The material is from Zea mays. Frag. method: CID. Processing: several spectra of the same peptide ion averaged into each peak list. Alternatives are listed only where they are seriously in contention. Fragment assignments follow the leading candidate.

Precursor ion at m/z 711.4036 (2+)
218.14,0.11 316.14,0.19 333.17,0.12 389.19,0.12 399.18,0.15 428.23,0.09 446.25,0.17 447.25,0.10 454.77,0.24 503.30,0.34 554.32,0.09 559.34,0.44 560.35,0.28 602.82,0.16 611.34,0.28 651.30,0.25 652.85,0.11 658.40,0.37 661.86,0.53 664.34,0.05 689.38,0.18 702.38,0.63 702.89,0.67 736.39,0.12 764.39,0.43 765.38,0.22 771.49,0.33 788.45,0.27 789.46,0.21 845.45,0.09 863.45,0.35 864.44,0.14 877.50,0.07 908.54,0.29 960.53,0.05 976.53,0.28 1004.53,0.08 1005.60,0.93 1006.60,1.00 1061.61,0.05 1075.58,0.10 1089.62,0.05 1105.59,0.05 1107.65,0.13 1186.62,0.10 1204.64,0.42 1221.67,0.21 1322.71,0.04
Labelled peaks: y2 (218.14) | y3 (333.17) | y4 (446.25) | y5 (559.34) | y6 (658.40) | y7 (771.49) | y8 (908.54) | y8²⁺ (454.77) | y9 (1005.60) | y9²⁺ (503.30) | y11 (1221.67) | y11²⁺ (611.34) | y12 (1322.71) | y12²⁺ (661.86) | b3 (316.14) | b6 (651.30) | b7 (764.39) | b8 (863.45) | b9 (976.53) | b10 (1089.62) | b11 (1204.64) | b11²⁺ (602.82) | y4-H2O (428.23) | y12-H2O²⁺ (652.85) | b4-H2O (399.18) | b8-H2O (845.45) | b11-H2O (1186.62) | a7 (736.39) | a10 (1061.61) | prec-H2O²⁺ (702.38) | prec-NH3²⁺ (702.89) | int(PHLVI) (560.35) | y4 isotope (447.25) | b7 isotope (765.38) | b8 isotope (864.44) | y9 isotope (1006.60)
Candidate sequences:
1. VTDTPHLVILDAK | firm
Modifications: none
Calculated mass: 1420.7926 Da
Residues the ladder does not order: A12-K13